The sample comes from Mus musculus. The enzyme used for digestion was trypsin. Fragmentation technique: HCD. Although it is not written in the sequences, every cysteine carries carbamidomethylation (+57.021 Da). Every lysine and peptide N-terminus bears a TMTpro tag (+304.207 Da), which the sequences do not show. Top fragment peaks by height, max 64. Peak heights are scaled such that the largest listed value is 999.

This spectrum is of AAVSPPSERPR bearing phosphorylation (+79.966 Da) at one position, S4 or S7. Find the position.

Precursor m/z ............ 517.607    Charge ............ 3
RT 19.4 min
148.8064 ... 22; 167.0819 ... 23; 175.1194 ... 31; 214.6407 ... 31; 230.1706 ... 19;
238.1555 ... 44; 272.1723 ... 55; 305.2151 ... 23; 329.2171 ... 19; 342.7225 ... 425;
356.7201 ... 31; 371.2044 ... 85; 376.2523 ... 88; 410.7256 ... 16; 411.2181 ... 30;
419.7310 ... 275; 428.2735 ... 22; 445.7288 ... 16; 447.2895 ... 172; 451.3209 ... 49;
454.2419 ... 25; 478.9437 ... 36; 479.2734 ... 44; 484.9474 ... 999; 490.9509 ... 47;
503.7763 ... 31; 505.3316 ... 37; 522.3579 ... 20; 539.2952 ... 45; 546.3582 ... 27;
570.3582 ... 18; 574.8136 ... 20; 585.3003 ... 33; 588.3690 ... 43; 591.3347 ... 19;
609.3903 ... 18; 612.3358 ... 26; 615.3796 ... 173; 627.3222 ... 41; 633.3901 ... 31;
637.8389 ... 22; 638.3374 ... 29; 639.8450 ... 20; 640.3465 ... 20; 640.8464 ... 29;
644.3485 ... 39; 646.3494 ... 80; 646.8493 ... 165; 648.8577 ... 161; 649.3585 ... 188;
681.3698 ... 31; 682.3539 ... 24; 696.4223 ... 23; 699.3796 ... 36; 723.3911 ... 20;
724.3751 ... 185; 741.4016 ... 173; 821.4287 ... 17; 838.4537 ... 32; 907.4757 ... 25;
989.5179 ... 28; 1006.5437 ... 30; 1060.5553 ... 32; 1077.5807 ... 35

Position of the modification: S4. Written out: AAVS[Phospho]PPSERPR. Localization to S4 is in line with y6++ at 371.2044, y7++ at 419.7310 and y6+ at 741.4016; localization to S7 is not.

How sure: 99%
Assignments:
* 175.1194 = y1+
* 272.1723 = y2+
* 428.2735 = y3+
* 214.6407 = y3++
* 644.3485 = y5+
* 741.4016 = y6+
* 371.2044 = y6++
* 838.4537 = y7+
* 419.7310 = y7++
* 376.2523 = b1+
* 447.2895 = b2+
* 546.3582 = b3+
* 627.3222 = y5-NH3+
* 723.3911 = y6-H2O+
* 724.3751 = y6-NH3+
* 821.4287 = y7-NH3+
* 410.7256 = y7-H2O++
* 411.2181 = y7-NH3++
* 454.2419 = y8-H3PO4++
* 1006.5437 = y9-H3PO4+
* 503.7763 = y9-H3PO4++
* 1077.5807 = y10-H3PO4+
* 615.3796 = b4-H3PO4+
* 591.3347 = b9-H3PO4++
* 484.9474 = p-H3PO4+++
* 305.2151 = whole tag